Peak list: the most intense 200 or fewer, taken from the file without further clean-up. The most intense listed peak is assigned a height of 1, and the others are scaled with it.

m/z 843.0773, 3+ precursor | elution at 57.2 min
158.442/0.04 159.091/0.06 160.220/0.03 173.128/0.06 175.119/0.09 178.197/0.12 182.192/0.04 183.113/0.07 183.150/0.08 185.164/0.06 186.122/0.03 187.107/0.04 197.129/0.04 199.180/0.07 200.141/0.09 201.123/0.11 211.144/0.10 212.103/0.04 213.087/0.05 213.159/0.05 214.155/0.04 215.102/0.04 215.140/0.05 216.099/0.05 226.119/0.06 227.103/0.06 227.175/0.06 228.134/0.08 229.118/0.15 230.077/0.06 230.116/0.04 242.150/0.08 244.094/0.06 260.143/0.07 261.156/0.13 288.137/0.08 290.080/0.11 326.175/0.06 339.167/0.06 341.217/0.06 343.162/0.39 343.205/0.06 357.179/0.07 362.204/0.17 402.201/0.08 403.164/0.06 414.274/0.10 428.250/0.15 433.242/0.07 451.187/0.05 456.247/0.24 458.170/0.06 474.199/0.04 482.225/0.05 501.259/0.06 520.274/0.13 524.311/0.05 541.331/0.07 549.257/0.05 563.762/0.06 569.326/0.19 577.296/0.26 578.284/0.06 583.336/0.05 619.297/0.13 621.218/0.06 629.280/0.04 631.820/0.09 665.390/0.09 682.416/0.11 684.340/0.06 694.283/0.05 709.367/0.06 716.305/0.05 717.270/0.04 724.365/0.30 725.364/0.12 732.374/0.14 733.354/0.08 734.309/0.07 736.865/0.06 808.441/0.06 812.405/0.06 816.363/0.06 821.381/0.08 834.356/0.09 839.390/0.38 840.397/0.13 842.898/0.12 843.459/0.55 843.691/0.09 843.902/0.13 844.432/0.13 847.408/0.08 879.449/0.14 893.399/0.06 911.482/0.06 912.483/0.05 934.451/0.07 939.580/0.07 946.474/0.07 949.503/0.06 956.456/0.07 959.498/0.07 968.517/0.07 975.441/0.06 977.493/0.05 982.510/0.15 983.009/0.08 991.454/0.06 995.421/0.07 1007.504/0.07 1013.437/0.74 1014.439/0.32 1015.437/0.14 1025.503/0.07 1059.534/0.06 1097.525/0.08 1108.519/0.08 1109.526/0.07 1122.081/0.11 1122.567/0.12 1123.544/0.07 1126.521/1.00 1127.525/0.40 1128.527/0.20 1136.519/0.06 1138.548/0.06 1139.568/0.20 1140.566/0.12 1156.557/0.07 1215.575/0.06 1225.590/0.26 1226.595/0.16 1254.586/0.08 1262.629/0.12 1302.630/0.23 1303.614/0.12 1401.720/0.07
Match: VENILLNDGGNYVLC[Propionamide]DFGSATNK
Conf.: fairly high, 90%
Precursor error: +1.6 ppm
Share of listed intensity explained: 57%
Taxon: Homo sapiens
Neutral mass: 2526.210 Da
Residues the ladder does not order: V1-E2, N7-D8, G10-N11, N22-K23
Annotation:
  261.156 y2
  362.204 y3
  433.242 y4
  520.274 y5
  577.296 y6
  724.365 y7
  839.390 y8
  1013.437 y9
  1126.521 y10
  563.762 y10^2+
  1225.590 y11
  229.118 b2
  343.162 b3
  456.247 b4
  569.326 b5
  682.416 b6
  911.482 b8
  968.517 b9
  1139.568 b11
  1302.630 b12
  821.381 y8-18
  995.421 y9-18
  1108.519 y10-18
  665.390 b6-17
  201.123 a2
  428.250 a4
  541.331 a5
  185.164 int VL-28
  199.180 int IL-28
  200.141 int NI-28
  213.159 int VL
  216.099 int TN
  227.175 int IL
  228.134 int NI
  230.077 int ND
  244.094 int EN
  260.143 int LC[Propionamide]-28
  288.137 int LC[Propionamide]
  290.080 int C[Propionamide]D
  339.167 int ENI-18
  341.217 int NIL
  357.179 int ENI
  403.164 int LC[Propionamide]D
  725.364 y7 iso1
  840.397 y8 iso1
  912.483 b8 iso1
  1014.439 y9 iso1
  1015.437 y9 iso2
  1109.526 y10-18 iso1
  1127.525 y10 iso1
  1128.527 y10 iso2
  1140.566 b11 iso1
  1226.595 y11 iso1

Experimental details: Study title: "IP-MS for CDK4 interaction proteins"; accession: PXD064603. This sample is of Homo sapiens origin. Recorded for this sample: strain: HEK-293T; material: cells; genotype: Flag empty vector; treatment: anti-Flag immunoprecipitation; time: 48 h after transfection; extract: Flag M2-agarose pull-down, SDS-PAGE. The protease used was trypsin. Note that the data were acquired on Orbitrap Fusion Lumos with HCD fragmentation.